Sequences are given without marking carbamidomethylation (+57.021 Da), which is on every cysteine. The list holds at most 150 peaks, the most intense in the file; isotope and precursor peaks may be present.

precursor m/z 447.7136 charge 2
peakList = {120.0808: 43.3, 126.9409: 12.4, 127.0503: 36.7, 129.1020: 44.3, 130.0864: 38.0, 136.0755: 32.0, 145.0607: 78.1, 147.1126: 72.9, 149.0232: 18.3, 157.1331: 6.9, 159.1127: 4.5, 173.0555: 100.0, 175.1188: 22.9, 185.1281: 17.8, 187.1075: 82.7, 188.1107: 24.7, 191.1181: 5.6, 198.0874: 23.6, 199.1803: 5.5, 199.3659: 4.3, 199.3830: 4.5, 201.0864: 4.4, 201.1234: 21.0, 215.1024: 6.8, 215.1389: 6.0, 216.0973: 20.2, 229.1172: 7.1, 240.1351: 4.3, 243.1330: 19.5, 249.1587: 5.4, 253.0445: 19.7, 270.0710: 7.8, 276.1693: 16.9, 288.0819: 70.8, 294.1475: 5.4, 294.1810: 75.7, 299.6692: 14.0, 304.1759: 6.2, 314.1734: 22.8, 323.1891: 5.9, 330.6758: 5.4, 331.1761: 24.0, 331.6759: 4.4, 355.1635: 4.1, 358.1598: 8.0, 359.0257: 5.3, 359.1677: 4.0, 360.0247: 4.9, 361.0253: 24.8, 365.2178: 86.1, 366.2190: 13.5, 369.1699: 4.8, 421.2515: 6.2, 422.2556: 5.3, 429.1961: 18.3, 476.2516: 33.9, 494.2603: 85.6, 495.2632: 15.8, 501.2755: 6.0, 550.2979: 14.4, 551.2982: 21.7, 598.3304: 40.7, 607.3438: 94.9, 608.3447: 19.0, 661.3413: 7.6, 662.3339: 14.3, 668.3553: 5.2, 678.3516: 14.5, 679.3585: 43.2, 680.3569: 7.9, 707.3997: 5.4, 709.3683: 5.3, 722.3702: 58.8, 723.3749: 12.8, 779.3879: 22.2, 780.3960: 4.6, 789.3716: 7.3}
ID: DGDLEAFK
Confidence in the match: high
Modified residues: none
Formula: C39H59N9O15
Backbone bonds with an ion: 7 of 7
Precursor neutral mass: 893.413 Da
Peak assignments: 120.0808 is Imm-F; 129.1020 is y1-H2O; 130.0864 is y1-NH3; 145.0607 is a2; 147.1126 is y1; 173.0555 is b2; 201.0864 is internal EA; 201.1234 is internal DL-CO; 215.1389 is internal LE-CO; 229.1172 is internal DL; 243.1330 is internal LE; 270.0710 is b3-H2O; 276.1693 is y2-H2O; 288.0819 is b3; 294.1810 is y2; 304.1759 is y5^2; 314.1734 is internal LEA; 358.1598 is internal DLE; 365.2178 is y3; 366.2190 is y3 iso1; 429.1961 is internal DLEA; 476.2516 is y4-H2O; 494.2603 is y4; 495.2632 is y4 iso1; 607.3438 is y5; 608.3447 is y5 iso1; 722.3702 is y6; 723.3749 is y6 iso1; 779.3879 is y7; 780.3960 is y7 iso1

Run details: Digestion protease: trypsin. Fragmented using HCD.